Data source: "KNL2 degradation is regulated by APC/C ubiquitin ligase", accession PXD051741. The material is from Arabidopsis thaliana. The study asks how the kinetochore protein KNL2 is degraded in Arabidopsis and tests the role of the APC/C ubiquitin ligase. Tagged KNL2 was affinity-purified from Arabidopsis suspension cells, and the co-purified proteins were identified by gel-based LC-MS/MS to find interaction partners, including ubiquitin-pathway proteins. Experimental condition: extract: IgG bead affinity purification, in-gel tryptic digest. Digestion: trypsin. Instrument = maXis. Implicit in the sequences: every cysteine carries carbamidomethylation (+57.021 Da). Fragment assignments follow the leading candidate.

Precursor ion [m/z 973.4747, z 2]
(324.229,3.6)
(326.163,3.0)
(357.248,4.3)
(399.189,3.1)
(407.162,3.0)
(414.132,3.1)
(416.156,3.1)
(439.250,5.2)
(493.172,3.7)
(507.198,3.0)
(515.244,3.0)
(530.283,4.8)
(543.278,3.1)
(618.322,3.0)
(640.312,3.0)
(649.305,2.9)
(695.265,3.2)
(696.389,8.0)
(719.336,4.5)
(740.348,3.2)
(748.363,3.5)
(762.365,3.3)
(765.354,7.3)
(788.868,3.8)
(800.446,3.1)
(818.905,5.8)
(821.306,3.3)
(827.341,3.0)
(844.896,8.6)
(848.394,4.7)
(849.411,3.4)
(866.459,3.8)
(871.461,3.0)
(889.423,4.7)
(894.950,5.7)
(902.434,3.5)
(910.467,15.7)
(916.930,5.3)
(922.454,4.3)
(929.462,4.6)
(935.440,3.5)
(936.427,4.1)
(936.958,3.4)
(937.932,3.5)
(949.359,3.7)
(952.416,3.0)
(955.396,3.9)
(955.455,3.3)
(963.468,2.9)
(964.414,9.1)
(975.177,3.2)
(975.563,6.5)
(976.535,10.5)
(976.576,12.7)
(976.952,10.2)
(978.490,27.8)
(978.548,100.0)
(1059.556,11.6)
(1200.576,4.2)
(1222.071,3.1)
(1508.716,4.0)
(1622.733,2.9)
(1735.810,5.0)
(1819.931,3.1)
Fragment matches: 618.322 [y5]; 1622.733 [y16]; 1735.810 [y17 +L]; 916.930 [y18^2 +P]; 324.229 [b3 +LPL]; 439.250 [b4 +N(deam)]; 696.389 [b7 +GSL]; 1200.576 [b13]; 866.459 [b9-18]
Top hit: LPLN(deam)GSLTSGSGDQNSELR
Conf.: 0.90
Lower-ranked matches: none close
Elemental formula: C79H132N24O33
Calculated monoisotopic mass: 1944.9389 Da
Mass error: -2.1 ppm
Intensity explained: 10%
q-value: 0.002